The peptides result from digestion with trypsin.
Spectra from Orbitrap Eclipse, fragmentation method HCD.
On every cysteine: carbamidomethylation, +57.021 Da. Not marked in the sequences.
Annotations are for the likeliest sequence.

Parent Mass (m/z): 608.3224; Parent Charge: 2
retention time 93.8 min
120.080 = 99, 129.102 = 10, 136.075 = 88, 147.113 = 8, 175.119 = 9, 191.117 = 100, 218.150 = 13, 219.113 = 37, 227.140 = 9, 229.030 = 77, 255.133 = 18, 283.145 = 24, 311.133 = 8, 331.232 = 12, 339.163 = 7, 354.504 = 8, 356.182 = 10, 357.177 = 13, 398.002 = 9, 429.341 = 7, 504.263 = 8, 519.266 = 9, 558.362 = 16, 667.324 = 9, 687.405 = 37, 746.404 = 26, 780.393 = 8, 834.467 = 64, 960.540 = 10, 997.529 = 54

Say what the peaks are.
147.113  y1 +K
218.150  y2 +A
331.232  y3 +L
558.362  y5 +NL
687.405  y6 +E
834.467  y7 +F
997.529  y8 +Y
219.113  b2 +AF
129.102  y1-H2O
191.117  a2
357.177  internal-ENL
120.080  imm F
136.075  imm Y

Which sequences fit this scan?
1) AFYFENLLAK (confidence 99%)

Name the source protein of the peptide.
Isoform 6 of Calcium/calmodulin-dependent protein kinase type II subunit beta (CAMK2B, Q13554-6), residues 410 to 419.

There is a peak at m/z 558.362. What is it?
What appears at m/z 558.362 is y5, namely the last 5 residues (NLLAK), charge 1+.